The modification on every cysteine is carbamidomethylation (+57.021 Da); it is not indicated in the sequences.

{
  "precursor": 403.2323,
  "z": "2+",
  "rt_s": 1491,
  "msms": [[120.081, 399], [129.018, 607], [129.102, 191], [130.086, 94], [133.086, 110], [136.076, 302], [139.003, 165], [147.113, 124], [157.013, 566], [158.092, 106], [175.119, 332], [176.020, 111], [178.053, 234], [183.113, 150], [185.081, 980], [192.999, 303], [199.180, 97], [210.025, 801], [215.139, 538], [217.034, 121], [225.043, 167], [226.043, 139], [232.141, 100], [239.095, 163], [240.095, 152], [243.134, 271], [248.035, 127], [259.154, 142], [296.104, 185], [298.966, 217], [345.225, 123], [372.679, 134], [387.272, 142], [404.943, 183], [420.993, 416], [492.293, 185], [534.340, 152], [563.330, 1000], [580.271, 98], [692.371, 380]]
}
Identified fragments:
- 120.08: immonium F
- 158.09: y1-NH3
- 175.12: y1
- 215.14: a2
- 232.14: y2
- 243.13: b2
- 345.23: y3
- 492.29: y4
- 563.33: y5
- 692.37: y6
Best hit: LEAFLGR, 99%
Modified residues: none | Formula: C37H60N10O10 | Calculated mass: 804.4494 Da | Error: +0.8 ppm | Bond coverage: 6 of 6 | Protein match: Sentrin-specific protease 8 (SENP8, Q96LD8) | Position in protein: 136-142 | Protein's organism: Homo sapiens

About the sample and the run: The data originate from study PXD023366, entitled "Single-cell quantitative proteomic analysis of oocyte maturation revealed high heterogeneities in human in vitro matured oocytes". Sample species: Homo sapiens. Sample conditions: material: oocyte (single cell); time: germinal vesicle stage; treatment: none (immature). Proteolysis was carried out with trypsin. Which instrument and fragmentation? Q Exactive HF and HCD.